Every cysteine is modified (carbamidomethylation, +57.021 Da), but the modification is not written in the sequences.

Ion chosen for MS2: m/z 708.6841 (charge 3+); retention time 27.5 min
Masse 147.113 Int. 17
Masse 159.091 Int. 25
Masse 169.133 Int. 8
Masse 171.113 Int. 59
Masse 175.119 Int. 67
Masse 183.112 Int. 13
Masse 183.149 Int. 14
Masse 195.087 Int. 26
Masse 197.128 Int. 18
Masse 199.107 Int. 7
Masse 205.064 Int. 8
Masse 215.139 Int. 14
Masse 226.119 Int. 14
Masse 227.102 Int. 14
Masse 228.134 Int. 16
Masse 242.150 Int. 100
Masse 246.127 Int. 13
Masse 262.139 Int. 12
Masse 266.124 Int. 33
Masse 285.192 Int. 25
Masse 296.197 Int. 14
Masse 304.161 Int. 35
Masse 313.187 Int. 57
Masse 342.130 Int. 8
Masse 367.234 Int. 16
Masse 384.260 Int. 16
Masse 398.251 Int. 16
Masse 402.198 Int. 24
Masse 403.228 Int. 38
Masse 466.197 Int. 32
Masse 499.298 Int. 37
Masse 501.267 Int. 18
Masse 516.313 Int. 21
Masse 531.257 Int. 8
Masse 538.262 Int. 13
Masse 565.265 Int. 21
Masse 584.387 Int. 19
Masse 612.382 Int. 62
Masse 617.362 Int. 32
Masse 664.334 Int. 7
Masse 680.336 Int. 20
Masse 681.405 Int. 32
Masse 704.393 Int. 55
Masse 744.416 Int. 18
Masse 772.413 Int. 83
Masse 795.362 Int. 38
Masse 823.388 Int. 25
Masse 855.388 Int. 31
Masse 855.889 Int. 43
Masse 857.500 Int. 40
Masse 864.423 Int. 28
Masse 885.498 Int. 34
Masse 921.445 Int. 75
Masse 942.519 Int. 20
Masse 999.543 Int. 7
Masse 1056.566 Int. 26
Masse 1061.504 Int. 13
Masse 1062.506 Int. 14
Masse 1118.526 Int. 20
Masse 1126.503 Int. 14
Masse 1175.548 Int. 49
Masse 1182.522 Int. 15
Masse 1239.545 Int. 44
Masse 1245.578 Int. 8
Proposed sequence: RGLATLCIGGGM(ox)GCSTIVER (confident, 99%)
Theoretical neutral mass: 2123.0286 Da
Mass error: +0.9 ppm
Backbone bonds with an ion: 16 of 19
Order not fixed by the main ion series: R1-A4
Peak labels: int. GLA (242.150) | b7 (772.413) | y8 (921.445) | y1 (175.119) | b6 (612.382) | int. GL (171.113) | y6 (704.393) | y12-CH4SO (1175.548) | y12 (1239.545) | y16-NH3 2+ isotope (855.889) | a8 (857.500) | y3 (403.228) | b5 (499.298) | y2 (304.161) | b8 (885.498) | y5 (617.362) | y16-NH3 2+ (855.388) | y7 (864.423) | b11 (1056.566) | y4 (516.313) | b9 (942.519) | y11-CH4SO (1118.526) | a6 (584.387) | int. TL-H2O (197.128) | a7 (744.416) | b4 (398.251) | int. IGG (228.134) | y11 (1182.522) | int. TL (215.139) | y10-CH4SO isotope (1062.506) | y10-CH4SO (1061.504) | int. GM(ox) (205.064) | b10 (999.543)

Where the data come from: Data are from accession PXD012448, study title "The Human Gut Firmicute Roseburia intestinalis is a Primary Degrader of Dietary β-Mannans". Species of origin: Roseburia intestinalis L1-82. The study asks how the gut Firmicute Roseburia intestinalis degrades dietary β-mannans. Cultures grown on YCFA with glucose or acetylated galactoglucomannan (AcGGM) as sole carbon source were compared by label-free proteomics of gel-fractionated proteins. Recorded for this sample: strain: L1-82; genome: PRJNA30005; medium: YCFA with 0.5% acetylated galactoglucomannan; time: mid-exponential phase. The digesting enzyme was trypsin. Acquisition: HCD on Q Exactive.